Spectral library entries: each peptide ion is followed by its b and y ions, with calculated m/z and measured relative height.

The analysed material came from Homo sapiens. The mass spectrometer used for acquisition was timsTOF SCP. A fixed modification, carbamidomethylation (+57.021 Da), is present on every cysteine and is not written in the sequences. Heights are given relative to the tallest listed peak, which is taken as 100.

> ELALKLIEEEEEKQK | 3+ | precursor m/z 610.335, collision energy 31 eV
314.171 72 b3
395.701 67 y6^2+
403.266 43 y3
524.743 88 y8^2+
532.309 71 y4
581.285 47 y9^2+
637.827 100 y10^2+
661.352 68 y5
668.434 79 b6
701.875 85 y11^2+
781.518 40 b7
790.394 43 y6
793.935 53 y13^2+
850.477 63 y14^2+
919.437 71 y7
1039.603 73 b9
1048.479 36 y8

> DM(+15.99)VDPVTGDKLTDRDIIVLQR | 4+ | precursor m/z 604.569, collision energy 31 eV
362.138 50 b3
515.330 37 y4
671.396 93 y11^2+
673.286 48 b6
735.444 100 y12^2+
871.992 90 y15^2+

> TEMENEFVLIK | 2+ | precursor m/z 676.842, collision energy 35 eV
231.098 83 b2
260.197 59 y2
362.138 17 b3
373.281 85 y3
472.349 100 y4
491.181 82 b4
619.418 61 y5
734.266 71 b6
748.460 65 y6
862.503 44 y7
881.335 54 b7
980.403 35 b8
991.546 68 y8
1122.586 47 y9

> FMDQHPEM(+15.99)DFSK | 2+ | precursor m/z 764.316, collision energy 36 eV
279.116 26 b2
381.213 35 y3
394.143 84 b3
522.202 39 b4
659.261 100 b5
756.313 36 b6
869.371 62 y7
1006.430 40 y8
1147.418 38 b9

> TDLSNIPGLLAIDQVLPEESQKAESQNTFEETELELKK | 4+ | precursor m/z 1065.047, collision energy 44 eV
330.166 83 b3
388.292 28 y3
417.198 41 b4
531.241 56 b5
630.419 62 y5
644.325 100 b6
741.378 46 b7
1024.567 37 b10
1297.627 45 y22^2+

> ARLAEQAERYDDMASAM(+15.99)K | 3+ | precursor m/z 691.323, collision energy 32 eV
365.185 61 y3
452.217 91 y4
594.810 94 b10^2+
602.260 56 y10^2+
669.368 100 b6
709.837 52 b12^2+
810.875 58 b14^2+
889.910 59 b16^2+

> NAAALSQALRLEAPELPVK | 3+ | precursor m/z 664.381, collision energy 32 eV
257.124 43 b3
441.246 43 b5
775.949 100 y14^2+
868.009 38 y16^2+
873.481 59 b17^2+
903.528 84 y17^2+

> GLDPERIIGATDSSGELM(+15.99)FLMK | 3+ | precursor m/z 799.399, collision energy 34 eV
278.153 88 y2
286.140 38 b3
391.214 64 b7^2+
391.237 52 y3
399.716 57 y6^2+
447.756 69 b8^2+
511.785 87 b10^2+
536.264 100 y9^2+
538.306 46 y4
619.822 73 b12^2+
663.338 66 b13^2+
668.336 53 b6
685.341 31 y5
687.818 51 y12^2+
723.336 41 y13^2+
751.847 64 y14^2+
781.420 34 b7
798.425 45 y6
894.504 33 b8
927.468 9 y7
929.946 9 b18^2+
951.526 47 b9
984.489 34 y8
1022.563 62 b10
1056.029 40 y19^2+
1060.022 51 b20^2+
1071.521 43 y9
1113.543 75 y20^2+
1123.611 55 b11
1158.553 59 y10
1273.580 27 y11

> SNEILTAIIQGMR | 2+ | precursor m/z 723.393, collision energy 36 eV
331.125 90 b3
363.181 25 y3
444.209 43 b4
491.239 48 y4
604.324 100 y5
658.341 25 b6
717.408 51 y6
729.378 36 b7
788.445 29 y7
889.492 50 y8
1002.576 33 y9

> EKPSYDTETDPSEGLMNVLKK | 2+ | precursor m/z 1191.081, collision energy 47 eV
388.292 100 y3
720.320 77 b6
821.368 75 b7
902.549 97 y8
950.410 81 b8
1031.592 13 y9
1166.485 93 b10
1215.677 60 y11